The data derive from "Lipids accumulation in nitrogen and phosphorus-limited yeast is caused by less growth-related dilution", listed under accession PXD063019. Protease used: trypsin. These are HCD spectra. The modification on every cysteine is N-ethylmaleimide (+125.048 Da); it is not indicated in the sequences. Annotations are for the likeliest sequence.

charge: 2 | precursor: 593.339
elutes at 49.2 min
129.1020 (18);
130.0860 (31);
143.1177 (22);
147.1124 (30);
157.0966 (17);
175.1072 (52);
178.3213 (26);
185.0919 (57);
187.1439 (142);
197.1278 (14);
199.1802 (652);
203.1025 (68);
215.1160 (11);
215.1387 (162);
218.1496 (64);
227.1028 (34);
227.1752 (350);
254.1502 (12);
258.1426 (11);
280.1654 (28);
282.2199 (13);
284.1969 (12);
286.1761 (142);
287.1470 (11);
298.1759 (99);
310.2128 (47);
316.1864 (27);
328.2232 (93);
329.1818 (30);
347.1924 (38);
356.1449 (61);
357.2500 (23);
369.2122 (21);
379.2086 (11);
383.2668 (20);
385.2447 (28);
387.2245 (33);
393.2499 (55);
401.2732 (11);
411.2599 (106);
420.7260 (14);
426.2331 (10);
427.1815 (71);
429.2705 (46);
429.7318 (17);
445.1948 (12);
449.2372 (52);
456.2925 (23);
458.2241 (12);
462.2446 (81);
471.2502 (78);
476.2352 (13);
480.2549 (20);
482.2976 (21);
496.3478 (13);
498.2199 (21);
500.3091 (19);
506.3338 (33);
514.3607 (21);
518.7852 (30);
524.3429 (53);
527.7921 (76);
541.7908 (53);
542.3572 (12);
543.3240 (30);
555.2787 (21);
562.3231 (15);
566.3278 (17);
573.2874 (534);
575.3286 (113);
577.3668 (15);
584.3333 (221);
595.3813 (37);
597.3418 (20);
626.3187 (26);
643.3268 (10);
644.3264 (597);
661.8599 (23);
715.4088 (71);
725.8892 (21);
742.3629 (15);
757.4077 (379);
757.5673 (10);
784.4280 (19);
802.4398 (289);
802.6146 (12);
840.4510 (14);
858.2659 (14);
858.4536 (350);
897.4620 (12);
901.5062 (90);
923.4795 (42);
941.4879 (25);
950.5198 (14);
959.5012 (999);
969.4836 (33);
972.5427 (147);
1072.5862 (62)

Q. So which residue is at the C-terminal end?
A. Lysine, symbol K.

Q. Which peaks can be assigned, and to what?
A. y1 +K (147.11) | y2 +A (218.15) | y3 +E (347.19) | y4 +E (476.24) | y5 +P (573.29) | y5++ (287.15) | y6 +A (644.33) | y7 +L (757.41) | y7++ (379.21) | y8 +T (858.45) | y8++ (429.73) | y9 +T (959.50) | y9++ (480.25) | y10 +L (1072.59) | b2 +LL (227.18) | b3 +T (328.22) | b4 +T (429.27) | b5 +L (542.36) | y1-H2O (129.10) | y1-NH3 (130.09) | y3-H2O (329.18) | y4-H2O (458.22) | y5-H2O (555.28) | y6-H2O (626.32) | y8-H2O (840.45) | y8-H2O++ (420.73) | y9-H2O (941.49) | y9-H2O++ (471.25) | y10-H2O++ (527.79) | b3-H2O (310.21) | b4-H2O (411.26) | b5-H2O (524.34) | b6-H2O (595.38) | b9-H2O (950.52) | a2 (199.18) | a4 (401.27) | a5 (514.36) | prec-H2O++ (584.33) | internal-TT-CO (175.11) | internal-TT-H2O (185.09) | internal-LT-CO (187.14) | internal-LT-H2O (197.13) | internal-TT (203.10) | internal-LT (215.14) | internal-PE (227.10) | internal-TLA (286.18) | internal-LTT-H2O (298.18) | internal-LTT (316.19) | internal-PEE (356.14) | internal-TTLA (387.22) | internal-APEE (427.18)

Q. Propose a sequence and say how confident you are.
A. LLTTLAPEEAK, confident

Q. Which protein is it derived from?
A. RHTO0S24e01024g1_1 (RHTO0S_24e01024g, A0A061BGW9, Rhodotorula toruloides), residues 430 to 440 (shared; other genes: 2).

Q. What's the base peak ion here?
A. The peak at m/z 959.5012 is the ion y9, which here means the last 9 residues (TTLAPEEAK), charge 1+.